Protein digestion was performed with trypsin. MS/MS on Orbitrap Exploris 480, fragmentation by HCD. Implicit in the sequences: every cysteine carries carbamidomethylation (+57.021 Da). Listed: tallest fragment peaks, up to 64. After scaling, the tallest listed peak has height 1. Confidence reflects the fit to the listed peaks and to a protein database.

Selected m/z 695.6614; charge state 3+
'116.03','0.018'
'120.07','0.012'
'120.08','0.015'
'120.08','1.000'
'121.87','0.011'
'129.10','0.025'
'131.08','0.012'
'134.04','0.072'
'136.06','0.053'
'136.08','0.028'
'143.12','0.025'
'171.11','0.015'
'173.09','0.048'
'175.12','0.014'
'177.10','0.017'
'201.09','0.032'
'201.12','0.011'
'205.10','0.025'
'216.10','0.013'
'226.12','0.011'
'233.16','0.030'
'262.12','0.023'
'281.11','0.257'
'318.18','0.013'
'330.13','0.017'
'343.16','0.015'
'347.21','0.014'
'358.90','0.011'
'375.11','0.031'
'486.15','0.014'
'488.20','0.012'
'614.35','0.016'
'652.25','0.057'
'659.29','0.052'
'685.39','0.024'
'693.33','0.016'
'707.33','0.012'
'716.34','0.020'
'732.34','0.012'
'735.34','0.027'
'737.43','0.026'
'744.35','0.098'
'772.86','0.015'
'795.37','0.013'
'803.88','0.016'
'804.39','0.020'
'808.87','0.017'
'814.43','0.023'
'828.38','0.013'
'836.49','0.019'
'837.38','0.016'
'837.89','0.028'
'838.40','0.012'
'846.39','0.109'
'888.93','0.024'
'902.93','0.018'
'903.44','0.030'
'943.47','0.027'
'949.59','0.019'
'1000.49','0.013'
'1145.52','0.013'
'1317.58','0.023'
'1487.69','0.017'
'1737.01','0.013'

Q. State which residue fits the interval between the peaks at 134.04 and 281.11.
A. For a gap of 147.07, the match is phenylalanine (F), with residue mass 147.07.

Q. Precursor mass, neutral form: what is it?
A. 2083.962 Da [(m/z − 1.00728) × 3].

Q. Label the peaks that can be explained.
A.
116.03  y(1)-H2O
120.08  F immonium
129.10  b(2) 2+
134.04  y(1)
143.12  internal VA-CO
171.11  internal VA
173.09  internal AE-CO
177.10  internal GF-CO
201.09  internal AE
205.10  internal GF
262.12  internal GFG
281.11  y(2)
318.18  internal LGF
330.13  internal AEE
343.16  internal GDLG
375.11  internal SDGD
614.35  b(5)
659.29  b(12) 2+
685.39  b(6)
707.33  b(13)-NH3 2+
735.34  b(14)-H2O 2+
744.35  b(14) 2+
808.87  b(15)-H2O 2+
814.43  b(7)
837.38  b(16)-H2O 2+
837.89  b(16)-H2O 2+ M+1
846.39  b(16) 2+
902.93  b(17) 2+
903.44  b(17) 2+ M+1
943.47  b(8)
1145.52  b(10)
1317.58  b(12)
1487.69  b(14)

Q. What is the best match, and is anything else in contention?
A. KKEEVAEESDGDLGFGLFD (confidence 0.99)